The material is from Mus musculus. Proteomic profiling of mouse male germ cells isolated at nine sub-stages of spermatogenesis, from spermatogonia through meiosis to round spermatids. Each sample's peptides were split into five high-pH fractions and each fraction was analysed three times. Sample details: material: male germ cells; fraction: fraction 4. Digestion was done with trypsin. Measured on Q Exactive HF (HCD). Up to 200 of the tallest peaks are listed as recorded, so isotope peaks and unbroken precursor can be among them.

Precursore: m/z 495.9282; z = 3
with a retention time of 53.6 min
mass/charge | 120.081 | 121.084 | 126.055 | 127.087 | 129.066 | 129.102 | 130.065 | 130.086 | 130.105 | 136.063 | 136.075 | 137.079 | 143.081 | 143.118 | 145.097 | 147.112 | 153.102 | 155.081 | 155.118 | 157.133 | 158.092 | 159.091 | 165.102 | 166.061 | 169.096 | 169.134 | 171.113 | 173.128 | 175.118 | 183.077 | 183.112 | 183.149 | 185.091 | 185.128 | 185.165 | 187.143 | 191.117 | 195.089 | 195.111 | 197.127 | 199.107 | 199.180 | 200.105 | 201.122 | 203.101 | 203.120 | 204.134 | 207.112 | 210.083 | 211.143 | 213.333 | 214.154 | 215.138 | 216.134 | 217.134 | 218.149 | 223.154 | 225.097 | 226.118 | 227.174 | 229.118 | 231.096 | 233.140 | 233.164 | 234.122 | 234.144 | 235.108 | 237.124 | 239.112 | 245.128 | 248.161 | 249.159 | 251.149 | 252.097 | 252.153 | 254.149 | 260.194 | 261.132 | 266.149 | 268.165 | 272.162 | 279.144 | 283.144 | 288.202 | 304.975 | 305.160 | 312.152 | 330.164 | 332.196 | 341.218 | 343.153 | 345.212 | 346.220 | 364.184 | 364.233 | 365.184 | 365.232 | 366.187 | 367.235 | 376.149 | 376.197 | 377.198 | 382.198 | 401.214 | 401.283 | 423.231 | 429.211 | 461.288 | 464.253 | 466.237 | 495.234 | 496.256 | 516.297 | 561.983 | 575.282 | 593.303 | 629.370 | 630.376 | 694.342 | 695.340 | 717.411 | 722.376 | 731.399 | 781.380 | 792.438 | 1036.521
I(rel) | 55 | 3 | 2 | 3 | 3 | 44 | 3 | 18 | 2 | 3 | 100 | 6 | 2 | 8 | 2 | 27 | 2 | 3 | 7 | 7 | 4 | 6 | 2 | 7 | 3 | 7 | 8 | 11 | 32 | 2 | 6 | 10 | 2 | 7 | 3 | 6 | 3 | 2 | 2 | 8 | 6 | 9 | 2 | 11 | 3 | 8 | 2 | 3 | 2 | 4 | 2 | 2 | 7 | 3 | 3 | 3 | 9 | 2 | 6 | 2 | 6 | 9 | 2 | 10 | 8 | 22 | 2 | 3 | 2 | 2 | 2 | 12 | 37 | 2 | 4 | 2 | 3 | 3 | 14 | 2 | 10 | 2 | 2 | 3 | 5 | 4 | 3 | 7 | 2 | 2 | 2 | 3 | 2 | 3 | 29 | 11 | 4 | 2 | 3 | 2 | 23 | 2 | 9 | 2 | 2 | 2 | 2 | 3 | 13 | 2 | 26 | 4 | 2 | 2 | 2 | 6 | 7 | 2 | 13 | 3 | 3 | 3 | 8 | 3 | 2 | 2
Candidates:
1. LHIPPAYTEVMSK	0.99
Modified residues: none | Elemental formula: C68H108N16O19S | Monoisotopic mass: 1484.7697 Da | Precursor mass error: -4.7 ppm | Matched intensity: 43% | Cleavages seen: 9 of 12 | Taxon: Mus musculus | Neutral mass: 1484.763 Da
Identified fragments: y(1) at 147.112, y(2) at 234.144, y(3) at 365.184, y(4) at 464.253, y(6) at 694.342, y(7)^2+ at 429.211, b(2) at 251.149, b(3) at 364.233, b(4) at 461.288, b(6) at 629.370, b(7) at 792.438, y(1)-H2O at 129.102, y(1)-NH3 at 130.086, y(2)-H2O at 216.134, y(5)-H2O at 575.282, b(2)-H2O at 233.140, b(3)-H2O at 346.220, a(2) at 223.154, int. PPA at 266.149, int. TEV-H2O at 312.152, int. TEV at 330.164, immonium Y at 136.075, y(1)-H2O isotope at 130.105, immonium Y isotope at 137.079, b(2) isotope at 252.153, b(3) isotope at 365.232, y(3) isotope at 366.187, b(6) isotope at 630.376, y(6) isotope at 695.340